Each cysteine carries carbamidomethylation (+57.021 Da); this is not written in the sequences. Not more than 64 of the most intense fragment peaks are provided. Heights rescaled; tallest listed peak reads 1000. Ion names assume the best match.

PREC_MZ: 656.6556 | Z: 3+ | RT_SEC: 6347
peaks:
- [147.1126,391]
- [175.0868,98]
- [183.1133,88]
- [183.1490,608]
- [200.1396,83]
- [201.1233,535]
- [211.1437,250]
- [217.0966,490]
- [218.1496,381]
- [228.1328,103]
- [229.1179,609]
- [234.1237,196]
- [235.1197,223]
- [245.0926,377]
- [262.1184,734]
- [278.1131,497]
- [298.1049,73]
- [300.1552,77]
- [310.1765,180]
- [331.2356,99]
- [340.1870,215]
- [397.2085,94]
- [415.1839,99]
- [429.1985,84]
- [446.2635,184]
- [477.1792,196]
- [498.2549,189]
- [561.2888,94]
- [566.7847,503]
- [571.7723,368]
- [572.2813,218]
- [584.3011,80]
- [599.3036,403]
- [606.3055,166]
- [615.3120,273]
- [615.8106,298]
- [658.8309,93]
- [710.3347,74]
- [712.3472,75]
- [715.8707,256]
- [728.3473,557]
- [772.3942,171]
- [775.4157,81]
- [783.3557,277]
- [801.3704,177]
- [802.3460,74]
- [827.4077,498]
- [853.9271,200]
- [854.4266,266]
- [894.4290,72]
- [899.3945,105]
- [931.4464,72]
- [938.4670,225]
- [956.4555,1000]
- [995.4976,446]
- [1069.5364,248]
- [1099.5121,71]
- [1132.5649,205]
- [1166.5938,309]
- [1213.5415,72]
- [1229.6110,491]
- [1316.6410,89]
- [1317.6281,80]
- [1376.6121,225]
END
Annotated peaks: {"147.1126": "y1", "200.1396": "y2-H2O", "201.1233": "y2-NH3", "218.1496": "y2", "234.1237": "a2", "245.0926": "b2-NH3", "262.1184": "b2", "300.1552": "internal DIA", "331.2356": "y3", "415.1839": "internal DDIA", "446.2635": "y4", "498.2549": "y9²⁺", "561.2888": "y5", "566.7847": "y10²⁺", "606.3055": "y11-H2O²⁺", "615.3120": "y11²⁺", "615.8106": "y11²⁺ isotope", "658.8309": "y12²⁺", "772.3942": "y14²⁺", "775.4157": "y7", "853.9271": "y15²⁺", "854.4266": "y15²⁺ isotope", "938.4670": "y8", "995.4976": "y9", "1132.5649": "y10", "1229.6110": "y11", "1316.6410": "y12"}
Peptide call: FNYNLSPHGYTIDDIAK, very high
PTMs: none
Chemical formula: C90H130N22O28
Intensity explained: 43%
Bond coverage: 13 of 16
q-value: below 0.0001
Taxon: Bdellovibrio bacteriovorus
Stretches of unproven order: F1-N2, N4-L5, T11-I12

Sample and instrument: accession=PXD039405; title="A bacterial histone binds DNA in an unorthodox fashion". Digestion: trypsin. Fragmentation was done with HCD.